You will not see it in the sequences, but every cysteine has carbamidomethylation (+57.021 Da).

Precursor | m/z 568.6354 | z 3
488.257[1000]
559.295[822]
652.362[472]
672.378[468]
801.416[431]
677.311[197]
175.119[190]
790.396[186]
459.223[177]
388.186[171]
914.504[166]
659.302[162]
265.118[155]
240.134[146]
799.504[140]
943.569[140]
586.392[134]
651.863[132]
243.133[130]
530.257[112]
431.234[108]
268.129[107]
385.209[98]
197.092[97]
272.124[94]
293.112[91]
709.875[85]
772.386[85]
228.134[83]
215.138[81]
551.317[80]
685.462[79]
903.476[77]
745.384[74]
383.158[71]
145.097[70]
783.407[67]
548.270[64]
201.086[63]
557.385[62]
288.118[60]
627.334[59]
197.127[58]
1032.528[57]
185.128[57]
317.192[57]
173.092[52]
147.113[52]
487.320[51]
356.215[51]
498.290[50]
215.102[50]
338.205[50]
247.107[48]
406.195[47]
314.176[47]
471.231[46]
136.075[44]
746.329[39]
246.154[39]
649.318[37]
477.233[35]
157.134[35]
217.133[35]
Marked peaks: 136.08: Y immonium, 157.13: LA-CO internal, 173.09: AE-CO internal, 175.12: y1, 185.13: LA internal, 201.09: AE internal, 215.14: EI-CO internal, 243.13: EI internal, 246.15: y2, 265.12: a2, 272.12: AAE internal, 293.11: b2, 317.19: y3, 338.21: EIL-H2O internal, 356.22: EIL internal, 385.21: LAAE internal, 388.19: b3-H2O, 406.20: b3, 431.23: y4, 459.22: b4-H2O, 471.23: y5-NH3, 477.23: b4, 488.26: y5, 530.26: b5-H2O, 548.27: b5, 559.30: y6, 649.32: a6, 659.30: b6-H2O, 672.38: y7, 677.31: b6, 772.39: b7-H2O, 783.41: y8-H2O, 790.40: b7, 801.42: y8, 903.48: b8, 914.50: y9, 1032.53: b9
Potential peptides:
- EYLAAEILELAGNAAR (99%)
Modifications: none | Bonds covered: 14 of 15 | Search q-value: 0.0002 | Cleavage: one end was not made by the enzyme | Order not fixed by the main ion series: E1-Y2

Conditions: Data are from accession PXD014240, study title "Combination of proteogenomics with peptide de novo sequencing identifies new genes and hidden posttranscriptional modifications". Sample: Sordaria macrospora. Experimental condition: strain: R19027 (wild type); genotype: wild type; genome: PRJNA391581; material: mycelium; time: 7 days; medium: BMM liquid medium; method: trypsin digestion, pH 8. Digestion was done with trypsin.